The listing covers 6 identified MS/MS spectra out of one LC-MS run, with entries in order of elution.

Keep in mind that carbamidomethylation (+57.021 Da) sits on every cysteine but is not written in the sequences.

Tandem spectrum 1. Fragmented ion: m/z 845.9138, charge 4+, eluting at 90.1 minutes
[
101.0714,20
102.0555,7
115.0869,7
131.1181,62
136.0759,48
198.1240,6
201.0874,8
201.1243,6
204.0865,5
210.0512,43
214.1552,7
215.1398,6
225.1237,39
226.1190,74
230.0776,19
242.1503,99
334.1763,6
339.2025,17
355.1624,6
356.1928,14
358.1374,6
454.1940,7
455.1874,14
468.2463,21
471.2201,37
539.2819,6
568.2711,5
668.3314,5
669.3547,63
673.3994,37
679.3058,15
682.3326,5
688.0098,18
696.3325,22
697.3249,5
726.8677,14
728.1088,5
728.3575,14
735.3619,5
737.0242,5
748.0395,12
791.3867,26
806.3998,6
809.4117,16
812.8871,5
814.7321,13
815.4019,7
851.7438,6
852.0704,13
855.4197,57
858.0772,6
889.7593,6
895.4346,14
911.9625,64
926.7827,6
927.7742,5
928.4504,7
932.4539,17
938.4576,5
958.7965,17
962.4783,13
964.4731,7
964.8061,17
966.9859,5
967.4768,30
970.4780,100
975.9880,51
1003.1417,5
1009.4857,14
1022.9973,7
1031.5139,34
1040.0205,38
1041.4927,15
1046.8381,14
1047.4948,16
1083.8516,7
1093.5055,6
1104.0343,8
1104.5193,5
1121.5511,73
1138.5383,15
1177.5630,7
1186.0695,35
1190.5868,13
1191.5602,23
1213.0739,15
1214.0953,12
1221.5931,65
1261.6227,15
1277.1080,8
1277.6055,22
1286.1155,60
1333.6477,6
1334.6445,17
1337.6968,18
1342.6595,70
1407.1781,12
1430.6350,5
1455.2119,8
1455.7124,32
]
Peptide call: LQNDPQLEAEYQQLQEDHQRQDQLREK isolated at M+1
Assignment confidence: 0.90
Ions assigned: 101.0714: Imm-Q, 102.0555: Imm-E, 136.0759: Imm-Y, 198.1240: int. PQ-CO, 201.0874: int. EA, 214.1552: a2+, 225.1237: b2-NH3+, 226.1190: int. PQ, 230.0776: int. ND, 242.1503: b2+, 339.2025: int. PQL, 356.1928: b3+, 358.1374: int. QND, 454.1940: b4-NH3+, 455.1874: int. QNDP, 468.2463: int. PQLE, 471.2201: b4+, 539.2819: int. PQLEA, 568.2711: b5+, 669.3547: y10++, 673.3994: y5+, 679.3058: b6-NH3+, 696.3325: b6+, 726.8677: y11++, 748.0395: y17+++, 791.3867: y12++, 809.4117: b7+, 814.7321: y19+++, 855.4197: y13++, 895.4346: y21+++, 911.9625: y14++, 938.4576: b8+, 966.9859: y15-H2O++, 967.4768: y15-NH3++, 970.4780: y23+++, 975.9880: y15++, 1009.4857: b9+, 1031.5139: y16-NH3++, 1040.0205: y16++, 1046.8381: y25+++, 1121.5511: y17++, 1138.5383: b10+, 1177.5630: y18-NH3++, 1186.0695: y18++, 1213.0739: y19-NH3++, 1221.5931: y19++, 1277.1080: y20-H2O++, 1277.6055: y20-NH3++, 1286.1155: y20++, 1333.6477: y21-H2O++, 1337.6968: y10+, 1342.6595: y21++, 1455.2119: y23++, 1455.7124: y23++ iso1

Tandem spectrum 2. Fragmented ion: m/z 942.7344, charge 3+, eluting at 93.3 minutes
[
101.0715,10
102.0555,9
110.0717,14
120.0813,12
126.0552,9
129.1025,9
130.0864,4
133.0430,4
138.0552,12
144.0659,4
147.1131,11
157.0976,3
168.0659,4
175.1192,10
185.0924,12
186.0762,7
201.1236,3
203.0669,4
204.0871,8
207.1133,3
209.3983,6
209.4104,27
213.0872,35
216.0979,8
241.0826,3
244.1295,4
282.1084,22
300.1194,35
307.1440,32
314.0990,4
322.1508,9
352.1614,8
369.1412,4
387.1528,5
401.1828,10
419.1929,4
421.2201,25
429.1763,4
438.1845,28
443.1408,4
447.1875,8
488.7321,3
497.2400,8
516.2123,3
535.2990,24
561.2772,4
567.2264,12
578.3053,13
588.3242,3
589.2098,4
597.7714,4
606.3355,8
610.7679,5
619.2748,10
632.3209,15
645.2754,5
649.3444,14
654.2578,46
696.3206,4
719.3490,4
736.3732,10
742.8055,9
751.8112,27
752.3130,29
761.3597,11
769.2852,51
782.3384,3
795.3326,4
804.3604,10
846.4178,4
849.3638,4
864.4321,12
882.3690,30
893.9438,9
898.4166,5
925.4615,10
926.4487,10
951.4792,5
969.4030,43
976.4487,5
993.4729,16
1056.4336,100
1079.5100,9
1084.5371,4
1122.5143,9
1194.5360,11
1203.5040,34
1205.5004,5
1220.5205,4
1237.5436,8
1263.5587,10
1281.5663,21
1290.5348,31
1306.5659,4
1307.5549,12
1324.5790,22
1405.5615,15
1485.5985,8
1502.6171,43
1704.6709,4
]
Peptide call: PSHVR(cit)ASQEEDSPDSFSSLDSEMCK
Assignment confidence: 0.99
Ions assigned: 101.0715: Imm-Q, 102.0555: Imm-E, 110.0717: Imm-H, 120.0813: Imm-F, 129.1025: y1-H2O+, 130.0864: y1-NH3+, 133.0430: Imm-C(cam), 147.1131: y1+, 157.0976: a2+, 185.0924: b2+, 201.1236: int. SL, 203.0669: int. DS, 213.0872: int. PD, 216.0979: int. SQ, 282.1084: int. DSP-H2O, 300.1194: int. DSP, 307.1440: y2+, 322.1508: b3+, 369.1412: int. QEE-H2O, 387.1528: int. QEE, 421.2201: b4+, 438.1845: y3+, 447.1875: int. PDSF, 488.7321: b9-NH3++, 497.2400: b9++, 561.2772: b5-NH3+, 567.2264: y4+, 578.3053: b5+, 610.7679: b11-NH3++, 619.2748: b11++, 632.3209: b6-NH3+, 649.3444: b6+, 654.2578: y5+, 719.3490: b7-NH3+, 736.3732: b7+, 742.8055: y13-H2O++, 751.8112: y13++, 752.3130: y13++ iso1, 769.2852: y6+, 795.3326: y14++, 846.4178: b8-H2O+, 864.4321: b8+, 882.3690: y7+, 969.4030: y8+, 976.4487: b9-NH3+, 993.4729: b9+, 1056.4336: y9+, 1122.5143: b10+, 1203.5040: y10+, 1220.5205: b11-NH3+, 1237.5436: b11+, 1290.5348: y11+, 1306.5659: b12-H2O+, 1307.5549: b12-NH3+, 1324.5790: b12+, 1405.5615: y12+, 1485.5985: y13-NH3+, 1502.6171: y13+, 1704.6709: y15+

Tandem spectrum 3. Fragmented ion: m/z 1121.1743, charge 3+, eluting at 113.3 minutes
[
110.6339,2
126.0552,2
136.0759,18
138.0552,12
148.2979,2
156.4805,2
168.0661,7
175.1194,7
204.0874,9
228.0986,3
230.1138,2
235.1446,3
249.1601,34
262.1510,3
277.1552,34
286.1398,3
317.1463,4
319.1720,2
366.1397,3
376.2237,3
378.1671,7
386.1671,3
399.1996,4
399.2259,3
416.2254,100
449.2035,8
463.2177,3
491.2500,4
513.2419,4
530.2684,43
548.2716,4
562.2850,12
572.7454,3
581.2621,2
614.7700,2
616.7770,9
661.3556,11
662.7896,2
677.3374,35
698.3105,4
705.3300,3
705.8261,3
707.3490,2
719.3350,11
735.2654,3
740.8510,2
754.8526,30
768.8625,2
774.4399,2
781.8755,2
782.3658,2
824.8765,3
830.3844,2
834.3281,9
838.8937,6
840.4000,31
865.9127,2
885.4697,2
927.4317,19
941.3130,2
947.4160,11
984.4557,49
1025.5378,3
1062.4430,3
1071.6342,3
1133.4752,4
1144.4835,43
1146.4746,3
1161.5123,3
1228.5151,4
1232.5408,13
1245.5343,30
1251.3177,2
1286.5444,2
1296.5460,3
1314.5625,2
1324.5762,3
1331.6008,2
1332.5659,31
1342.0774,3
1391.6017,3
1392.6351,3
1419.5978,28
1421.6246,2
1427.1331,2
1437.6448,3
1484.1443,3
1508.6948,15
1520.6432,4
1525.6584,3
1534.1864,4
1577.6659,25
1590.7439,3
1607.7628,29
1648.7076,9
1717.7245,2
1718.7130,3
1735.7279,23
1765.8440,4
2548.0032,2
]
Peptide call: (ac)-IYVDAVINHMSGNAVSAGTSSTCGSYFNPGSR
Assignment confidence: 0.90
Ions assigned: 136.0759: Imm-Y, 175.1194: y1+, 230.1138: int. AGT, 262.1510: y2+, 286.1398: int. VDA, 317.1463: int. SAGT, 319.1720: y3+, 378.1671: int. YVD, 399.1996: y4-NH3+, 399.2259: int. DAVI, 416.2254: y4+, 449.2035: int. YVDA, 513.2419: y5-NH3+, 530.2684: y5+, 572.7454: y10++, 677.3374: y6+, 840.4000: y7+, 927.4317: y8+, 984.4557: y9+, 1144.4835: y10+, 1228.5151: y11-NH3+, 1245.5343: y11+, 1314.5625: y12-H2O+, 1332.5659: y12+, 1419.5978: y13+, 1520.6432: y14+, 1577.6659: y15+, 1648.7076: y16+, 1717.7245: y17-H2O+, 1718.7130: y17-NH3+, 1735.7279: y17+

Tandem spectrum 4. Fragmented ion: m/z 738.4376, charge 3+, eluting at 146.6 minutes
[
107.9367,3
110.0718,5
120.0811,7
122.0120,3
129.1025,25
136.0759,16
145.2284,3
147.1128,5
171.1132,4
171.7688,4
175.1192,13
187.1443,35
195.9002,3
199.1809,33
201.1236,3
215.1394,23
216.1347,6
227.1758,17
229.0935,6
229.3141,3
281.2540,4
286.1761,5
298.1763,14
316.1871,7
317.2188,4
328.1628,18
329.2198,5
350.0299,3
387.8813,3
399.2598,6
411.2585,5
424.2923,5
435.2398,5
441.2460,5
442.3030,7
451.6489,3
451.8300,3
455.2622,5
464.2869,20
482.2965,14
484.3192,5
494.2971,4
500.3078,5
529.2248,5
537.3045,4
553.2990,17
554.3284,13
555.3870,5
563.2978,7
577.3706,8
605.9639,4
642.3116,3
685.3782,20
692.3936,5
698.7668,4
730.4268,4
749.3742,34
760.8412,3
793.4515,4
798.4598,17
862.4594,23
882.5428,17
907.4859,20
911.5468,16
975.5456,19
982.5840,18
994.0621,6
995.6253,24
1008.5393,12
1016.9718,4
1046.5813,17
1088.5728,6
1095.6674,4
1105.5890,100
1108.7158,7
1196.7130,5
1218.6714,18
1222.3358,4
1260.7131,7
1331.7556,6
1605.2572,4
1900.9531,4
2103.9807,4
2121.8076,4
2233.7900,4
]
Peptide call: LLNNVISKLLPTNTDIFGLK
Assignment confidence: 0.99
Ions assigned: 120.0811: Imm-F, 129.1025: y1-H2O+, 147.1128: y1+, 171.1132: int. GL, 199.1809: a2+, 201.1236: int. IS, 216.1347: int. SK, 227.1758: b2+, 229.0935: int. NN, 317.2188: y3+, 328.1628: int. NNV, 329.2198: int. ISK, 441.2460: int. LNNV, 442.3030: int. ISKL, 455.2622: b4+, 464.2869: y4+, 529.2248: int. PTNTD, 537.3045: b5-NH3+, 553.2990: y10++, 554.3284: b5+, 577.3706: y5+, 642.3116: int. PTNTDI, 692.3936: y6+, 730.4268: y13++, 793.4515: y7+, 882.5428: b8+, 907.4859: y8+, 994.0621: y18++, 995.6253: b9+, 1008.5393: y9+, 1088.5728: y10-NH3+, 1105.5890: y10+, 1108.7158: b10+, 1218.6714: y11+, 1331.7556: y12+

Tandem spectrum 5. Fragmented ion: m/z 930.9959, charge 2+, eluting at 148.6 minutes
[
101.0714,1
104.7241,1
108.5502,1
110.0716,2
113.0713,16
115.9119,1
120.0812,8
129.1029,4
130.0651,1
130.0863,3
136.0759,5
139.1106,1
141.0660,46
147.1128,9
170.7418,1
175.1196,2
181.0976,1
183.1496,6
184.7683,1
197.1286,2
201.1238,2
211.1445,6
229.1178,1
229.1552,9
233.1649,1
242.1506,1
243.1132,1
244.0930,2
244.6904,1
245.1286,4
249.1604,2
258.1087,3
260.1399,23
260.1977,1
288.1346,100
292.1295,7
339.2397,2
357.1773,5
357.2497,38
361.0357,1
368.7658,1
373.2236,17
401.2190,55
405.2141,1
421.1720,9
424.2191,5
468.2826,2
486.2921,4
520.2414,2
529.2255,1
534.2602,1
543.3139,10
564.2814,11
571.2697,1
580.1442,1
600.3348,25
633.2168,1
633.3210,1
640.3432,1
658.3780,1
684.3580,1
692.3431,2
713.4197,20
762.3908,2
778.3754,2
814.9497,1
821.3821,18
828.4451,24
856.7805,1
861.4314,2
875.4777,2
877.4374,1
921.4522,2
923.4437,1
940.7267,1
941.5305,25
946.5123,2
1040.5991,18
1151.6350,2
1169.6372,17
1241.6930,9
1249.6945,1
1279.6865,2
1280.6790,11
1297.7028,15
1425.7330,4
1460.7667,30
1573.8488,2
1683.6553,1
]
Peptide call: (carb)-PFIYQEVIDLGGEPIK
Assignment confidence: 0.99
Ions assigned: 101.0714: Imm-Q, 113.0713: a1+, 120.0812: Imm-F, 129.1029: y1-H2O+, 130.0863: y1-NH3+, 136.0759: Imm-Y, 141.0660: b1+, 147.1128: y1+, 183.1496: int. PI-CO, 201.1238: int. EV-CO, 211.1445: int. PI, 229.1178: int. EV, 244.0930: int. GGE, 258.1087: int. QE, 260.1399: a2+, 260.1977: y2+, 288.1346: b2+, 292.1295: int. YQ, 339.2397: y3-H2O+, 357.1773: int. QEV, 357.2497: y3+, 373.2236: a3+, 401.2190: b3+, 405.2141: int. IYQ, 421.1720: int. YQE, 468.2826: y4-H2O+, 486.2921: y4+, 520.2414: int. YQEV, 534.2602: int. IYQE, 543.3139: y5+, 564.2814: b4+, 600.3348: y6+, 640.3432: y12-H2O++, 692.3431: b5+, 713.4197: y7+, 821.3821: b6+, 828.4451: y8+, 941.5305: y9+, 1040.5991: y10+, 1151.6350: y11-H2O+, 1169.6372: y11+, 1279.6865: y12-H2O+, 1280.6790: y12-NH3+, 1297.7028: y12+, 1460.7667: y13+, 1573.8488: y14+

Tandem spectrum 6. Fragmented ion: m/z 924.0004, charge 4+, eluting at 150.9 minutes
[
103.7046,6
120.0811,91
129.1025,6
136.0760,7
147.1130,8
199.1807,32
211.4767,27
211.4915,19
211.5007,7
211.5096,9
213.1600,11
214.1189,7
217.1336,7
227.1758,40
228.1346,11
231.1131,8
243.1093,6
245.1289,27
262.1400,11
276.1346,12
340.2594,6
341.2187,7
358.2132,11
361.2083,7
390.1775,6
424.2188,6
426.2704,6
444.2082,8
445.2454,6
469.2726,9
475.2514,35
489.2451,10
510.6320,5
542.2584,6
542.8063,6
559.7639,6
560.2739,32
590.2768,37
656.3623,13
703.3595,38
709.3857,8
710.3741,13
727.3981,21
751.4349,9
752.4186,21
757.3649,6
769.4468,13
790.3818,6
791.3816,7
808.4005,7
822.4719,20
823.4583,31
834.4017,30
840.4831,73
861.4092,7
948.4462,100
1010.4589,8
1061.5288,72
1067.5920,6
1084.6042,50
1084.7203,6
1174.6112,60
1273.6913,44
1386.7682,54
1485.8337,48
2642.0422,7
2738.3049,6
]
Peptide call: ILLNTDVAPFISDFTAFQNVVLVLLNMLDNVDK isolated at M+1
Assignment confidence: 0.90
Ions assigned: 120.0811: Imm-F, 129.1025: y1-H2O+, 147.1130: y1+, 199.1807: a2+, 213.1600: int. VL, 214.1189: int. NV, 217.1336: int. PF-CO, 227.1758: b2+, 228.1346: int. LN, 243.1093: int. QN, 245.1289: int. PF, 262.1400: y2+, 276.1346: int. FQ, 340.2594: b3+, 341.2187: int. LLN, 358.2132: int. PFI, 361.2083: y3+, 390.1775: int. FQN, 426.2704: int. NVVL, 444.2082: int. LNTD, 445.2454: int. PFIS, 475.2514: y4+, 489.2451: int. FQNV, 560.2739: int. PFISD, 590.2768: y5+, 703.3595: y6+, 751.4349: b7-H2O+, 752.4186: b7-NH3+, 769.4468: b7+, 822.4719: b8-H2O+, 823.4583: b8-NH3+, 834.4017: y7+, 840.4831: b8+, 948.4462: y8+, 1061.5288: y9+, 1084.6042: b10+, 1174.6112: y10+, 1273.6913: y11+, 1386.7682: y12+, 1485.8337: y13+

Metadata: Organism(s): Homo sapiens. Sample conditions: material: stimulated saliva; extract: LysC and trypsin digest; method: nano-LC C18 reversed phase, Q Exactive HF, top12 DDA HCD. Digested with trypsin. Precursors were fragmented using HCD.